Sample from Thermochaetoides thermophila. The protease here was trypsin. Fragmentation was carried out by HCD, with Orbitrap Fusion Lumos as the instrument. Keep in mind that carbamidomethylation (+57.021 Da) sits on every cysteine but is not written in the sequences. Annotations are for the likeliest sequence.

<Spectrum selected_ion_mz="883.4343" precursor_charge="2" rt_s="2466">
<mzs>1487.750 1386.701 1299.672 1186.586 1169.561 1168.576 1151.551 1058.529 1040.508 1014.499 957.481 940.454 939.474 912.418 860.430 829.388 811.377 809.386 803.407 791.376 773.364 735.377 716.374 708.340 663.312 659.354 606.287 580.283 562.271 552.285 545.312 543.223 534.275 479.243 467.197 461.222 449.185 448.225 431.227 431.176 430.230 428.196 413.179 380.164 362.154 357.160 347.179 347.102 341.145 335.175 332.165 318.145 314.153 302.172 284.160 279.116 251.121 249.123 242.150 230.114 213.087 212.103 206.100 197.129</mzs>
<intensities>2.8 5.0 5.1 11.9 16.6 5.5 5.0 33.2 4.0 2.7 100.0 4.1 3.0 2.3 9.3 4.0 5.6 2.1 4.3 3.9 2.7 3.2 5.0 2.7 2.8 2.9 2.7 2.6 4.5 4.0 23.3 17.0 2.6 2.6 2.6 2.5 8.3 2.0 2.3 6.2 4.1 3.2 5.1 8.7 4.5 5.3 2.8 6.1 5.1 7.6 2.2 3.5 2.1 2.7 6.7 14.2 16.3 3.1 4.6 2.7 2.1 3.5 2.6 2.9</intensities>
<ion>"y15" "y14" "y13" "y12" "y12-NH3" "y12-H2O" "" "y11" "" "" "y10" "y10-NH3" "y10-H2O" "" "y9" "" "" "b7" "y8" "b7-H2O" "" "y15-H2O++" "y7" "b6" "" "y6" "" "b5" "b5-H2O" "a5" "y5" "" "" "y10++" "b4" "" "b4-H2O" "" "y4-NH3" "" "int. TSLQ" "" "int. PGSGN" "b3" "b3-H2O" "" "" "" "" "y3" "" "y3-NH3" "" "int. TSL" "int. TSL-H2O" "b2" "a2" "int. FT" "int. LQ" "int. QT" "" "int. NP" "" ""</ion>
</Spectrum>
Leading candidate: MFTSLQTPGSGNPLGMK
Estimated confidence: 0.99
Modifications: none
Formula: C76H124N20O24S2
Matched intensity: 79%
Species: Chaetomium thermophilum
Precursor neutral mass: 1764.854 Da